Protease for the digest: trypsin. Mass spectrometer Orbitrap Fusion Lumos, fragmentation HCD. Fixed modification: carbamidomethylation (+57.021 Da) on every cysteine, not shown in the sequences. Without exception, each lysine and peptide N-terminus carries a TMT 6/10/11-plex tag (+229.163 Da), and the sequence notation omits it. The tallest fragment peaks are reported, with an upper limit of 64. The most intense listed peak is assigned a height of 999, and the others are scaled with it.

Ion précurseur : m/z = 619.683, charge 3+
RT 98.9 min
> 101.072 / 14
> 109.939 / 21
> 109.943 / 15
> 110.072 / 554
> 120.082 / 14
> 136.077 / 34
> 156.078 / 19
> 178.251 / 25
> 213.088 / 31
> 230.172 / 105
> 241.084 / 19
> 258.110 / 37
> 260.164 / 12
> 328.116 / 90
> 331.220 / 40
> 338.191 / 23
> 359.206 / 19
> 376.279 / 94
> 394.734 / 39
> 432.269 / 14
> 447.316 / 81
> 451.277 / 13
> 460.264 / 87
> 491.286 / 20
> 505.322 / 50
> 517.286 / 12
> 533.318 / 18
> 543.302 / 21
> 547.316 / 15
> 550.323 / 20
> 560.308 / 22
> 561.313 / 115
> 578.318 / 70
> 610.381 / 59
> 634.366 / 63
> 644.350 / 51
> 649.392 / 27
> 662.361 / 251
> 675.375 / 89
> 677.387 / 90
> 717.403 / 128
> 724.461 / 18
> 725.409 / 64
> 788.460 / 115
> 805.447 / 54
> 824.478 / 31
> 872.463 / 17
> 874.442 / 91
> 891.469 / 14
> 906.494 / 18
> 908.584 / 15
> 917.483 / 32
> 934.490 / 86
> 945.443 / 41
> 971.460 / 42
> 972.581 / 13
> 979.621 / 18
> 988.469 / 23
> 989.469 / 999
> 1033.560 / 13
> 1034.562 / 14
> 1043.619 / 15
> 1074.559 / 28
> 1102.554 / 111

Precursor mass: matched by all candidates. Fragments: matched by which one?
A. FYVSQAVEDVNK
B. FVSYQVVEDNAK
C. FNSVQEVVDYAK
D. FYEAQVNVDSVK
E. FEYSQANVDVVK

Candidate C.

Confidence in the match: very strong
Fragment matches: 230.17 -> intact tag, 376.28 -> y1, 677.39 -> b4, 934.49 -> b6, 447.32 -> y2, 578.32 -> b3, 725.41 -> y4, 610.38 -> y3, 805.45 -> b5, 136.08 -> imm. Y, 824.48 -> y5, 649.39 -> a4, 560.31 -> b3-H2O, 550.32 -> a3, 491.29 -> b2, 906.49 -> a6, 1034.56 -> b7 13C, 101.07 -> imm. Q, 120.08 -> imm. F, 1033.56 -> b7